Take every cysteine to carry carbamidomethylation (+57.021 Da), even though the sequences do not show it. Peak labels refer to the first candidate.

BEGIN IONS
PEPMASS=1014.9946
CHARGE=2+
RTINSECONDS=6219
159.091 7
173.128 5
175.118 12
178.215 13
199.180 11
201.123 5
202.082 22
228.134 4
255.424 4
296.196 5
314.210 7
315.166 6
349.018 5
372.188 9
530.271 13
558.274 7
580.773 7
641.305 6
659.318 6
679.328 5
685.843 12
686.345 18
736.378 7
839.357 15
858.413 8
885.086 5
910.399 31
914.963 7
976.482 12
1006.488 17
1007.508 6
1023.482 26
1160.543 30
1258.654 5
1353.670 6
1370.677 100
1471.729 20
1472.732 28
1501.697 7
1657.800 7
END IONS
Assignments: 175.118 y1, 679.328 y5, 839.357 y6, 910.399 y7, 1023.482 y8, 1160.543 y9, 580.773 y9++, 1370.677 y11, 685.843 y11++, 1471.729 y12, 1657.800 y13, 202.082 b2, 315.166 b3, 372.188 b4, 558.274 b5, 659.318 b6, 1353.670 y11-NH3, 641.305 b6-H2O, 530.271 a5, 1006.488 precursor-NH3++, 228.134 internal-NL, 159.091 Imm-W, 686.345 y11++ isotope, 1472.732 y12 isotope
First choice: SNLGWTPLHLACYFGHR (confidence 99%)
Formula: C93H133N27O23S | Mass error: -2.1 ppm | Explained intensity: 79% | Bonds covered: 11 of 16 | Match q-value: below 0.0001 | From protein: Oxysterol-binding protein-related protein 1 (OSBPL1A, Q9BXW6) | Residues: 45-61 | Protein's organism: Homo sapiens | Precursor neutral mass: 2027.975 Da | Residues whose order the peaks leave open: S1-N2, P7-L8, Y13-H16

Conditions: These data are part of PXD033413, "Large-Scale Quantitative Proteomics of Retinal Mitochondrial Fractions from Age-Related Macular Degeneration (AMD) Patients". Source organism: Homo sapiens. Conditions of this sample: material: retinal pigment epithelium, organelle-enriched fraction; clinical group: no AMD (Minnesota Grading System stage 1). enzyme=trypsin. For these measurements the instrument was Orbitrap Fusion Lumos.